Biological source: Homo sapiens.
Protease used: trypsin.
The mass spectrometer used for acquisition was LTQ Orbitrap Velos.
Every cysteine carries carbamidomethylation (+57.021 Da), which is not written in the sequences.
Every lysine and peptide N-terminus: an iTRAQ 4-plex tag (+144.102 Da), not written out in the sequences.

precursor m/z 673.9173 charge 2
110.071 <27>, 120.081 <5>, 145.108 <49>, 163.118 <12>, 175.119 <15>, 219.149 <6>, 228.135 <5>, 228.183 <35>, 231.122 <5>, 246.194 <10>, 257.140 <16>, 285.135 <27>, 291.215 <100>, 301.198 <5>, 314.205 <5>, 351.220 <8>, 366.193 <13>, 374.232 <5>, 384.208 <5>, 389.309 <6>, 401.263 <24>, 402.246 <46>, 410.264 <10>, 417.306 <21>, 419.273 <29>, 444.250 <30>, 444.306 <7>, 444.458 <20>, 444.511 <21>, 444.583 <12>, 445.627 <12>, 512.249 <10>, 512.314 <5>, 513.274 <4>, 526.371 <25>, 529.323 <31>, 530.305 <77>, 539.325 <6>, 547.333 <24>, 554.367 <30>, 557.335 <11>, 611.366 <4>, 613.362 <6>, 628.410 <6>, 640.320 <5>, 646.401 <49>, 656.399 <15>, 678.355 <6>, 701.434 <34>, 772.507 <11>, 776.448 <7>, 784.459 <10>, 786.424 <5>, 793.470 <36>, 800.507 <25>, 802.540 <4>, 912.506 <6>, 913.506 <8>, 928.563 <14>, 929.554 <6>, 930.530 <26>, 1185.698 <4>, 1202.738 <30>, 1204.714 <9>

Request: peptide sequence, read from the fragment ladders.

In neutral form, the 2+ precursor at m/z 673.9173 has a mass of 1345.820 Da.

y ions, from the C-terminus, starting at water plus a proton (19.018):
y1 291.215: +272.197 = K(+144.10)
y2 419.273: +128.058 = Q
y3 547.333: +128.060 = Q
y4 646.401: +99.068 = V
y5 793.470: +147.069 = F
y6 930.530: +137.060 = H
From the last y ion to the whole peptide (MH+): 416.30 = K(+144.10) with the terminal +144.10

b series from the N-terminal end, starting value H+ (1.007):
b1 417.306: +416.299 = K(+144.10) with the terminal +144.10
b2 554.367: +137.061 = H
b3 701.434: +147.067 = F
b4 800.507: +99.073 = V
b5 928.563: +128.056 = Q
Subtracting water and the last b ion from MH+: 400.25 = a gap that could be K(+144.10) + Q

Sequence matched: KHFVQQK (theoretical mass 1345.820 Da).

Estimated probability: 0.99
Fragment assignments:
* 110.071 = imm(H)
* 120.081 = imm(F)
* 145.108 = tag ion
* 228.135 = internal VQ
* 257.140 = internal HF-CO
* 285.135 = internal HF
* 291.215 = y(1)
* 384.208 = internal HFV
* 389.309 = a(1)
* 401.263 = y(2)-H2O
* 402.246 = y(2)-NH3
* 417.306 = b(1)
* 419.273 = y(2)
* 526.371 = a(2)
* 529.323 = y(3)-H2O
* 530.305 = y(3)-NH3
* 547.333 = y(3)
* 554.367 = b(2)
* 646.401 = y(4)
* 701.434 = b(3)
* 772.507 = a(4)
* 776.448 = y(5)-NH3
* 793.470 = y(5)
* 800.507 = b(4)
* 913.506 = y(6)-NH3
* 928.563 = b(5)
* 929.554 = b(5) M+1
* 930.530 = y(6)